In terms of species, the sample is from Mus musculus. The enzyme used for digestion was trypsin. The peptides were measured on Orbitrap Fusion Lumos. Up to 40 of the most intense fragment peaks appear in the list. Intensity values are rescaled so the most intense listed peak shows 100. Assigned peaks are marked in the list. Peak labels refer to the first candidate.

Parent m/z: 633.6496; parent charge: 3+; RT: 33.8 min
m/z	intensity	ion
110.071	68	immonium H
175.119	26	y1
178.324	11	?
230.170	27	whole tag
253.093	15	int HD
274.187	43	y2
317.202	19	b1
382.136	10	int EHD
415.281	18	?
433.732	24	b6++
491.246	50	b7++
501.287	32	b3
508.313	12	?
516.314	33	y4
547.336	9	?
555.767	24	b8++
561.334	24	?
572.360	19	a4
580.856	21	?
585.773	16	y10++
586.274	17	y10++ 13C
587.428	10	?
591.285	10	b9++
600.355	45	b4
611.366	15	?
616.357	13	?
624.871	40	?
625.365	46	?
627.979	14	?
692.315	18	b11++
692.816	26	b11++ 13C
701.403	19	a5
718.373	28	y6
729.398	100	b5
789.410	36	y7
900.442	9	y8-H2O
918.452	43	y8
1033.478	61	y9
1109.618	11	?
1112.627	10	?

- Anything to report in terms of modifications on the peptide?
  Modified: yes (a TMT 6/10/11-plex tag on the N-terminus).

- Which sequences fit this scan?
  [TMT6plex]-SPSVEHDEASDLEVR (99%)

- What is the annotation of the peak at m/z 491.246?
  The ion b7++ accounts for m/z 491.246: the first 7 residues (SPSVEHD), charge 2+.

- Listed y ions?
  y1, y2, y4, y6, y7, y8, y9 and y10.

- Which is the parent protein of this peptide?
  Smoothelin-like protein 2 (Smtnl2, Q8CI12), residues 129 to 143.

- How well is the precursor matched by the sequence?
  By calculation the m/z is 633.6480, which means an error of +2.6 ppm.